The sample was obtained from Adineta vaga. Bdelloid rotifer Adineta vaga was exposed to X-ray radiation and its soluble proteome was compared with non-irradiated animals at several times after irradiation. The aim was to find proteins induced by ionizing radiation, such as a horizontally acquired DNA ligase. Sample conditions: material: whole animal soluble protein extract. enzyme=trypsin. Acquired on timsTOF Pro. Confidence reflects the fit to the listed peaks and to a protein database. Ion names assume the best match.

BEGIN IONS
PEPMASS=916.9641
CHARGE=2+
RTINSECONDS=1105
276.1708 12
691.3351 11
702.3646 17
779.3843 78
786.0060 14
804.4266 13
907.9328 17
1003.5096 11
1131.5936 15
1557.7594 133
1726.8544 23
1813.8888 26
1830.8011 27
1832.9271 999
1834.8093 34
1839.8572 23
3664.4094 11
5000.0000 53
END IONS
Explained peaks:
691.3351 y6
804.4266 y7 +I
1003.5096 y9 +AQ
1131.5936 y10 +Q
1557.7594 y14
779.3843 y14(2+)
276.1708 b2 +FK
702.3646 b6
1832.9271 prec
Candidate: FKPSNQQAQISETAQR
ID confidence: good, 90%
Close rivals: none in contention
PTMs: none; Molecular formula: C77H125N25O27; Precursor error: -2.2 ppm; Bond coverage: 5 of 15; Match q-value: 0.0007; Measured neutral mass: 1831.914 Da; Stretches of unproven order: F1-K2, P3-Q6, A8-Q9, S11-R16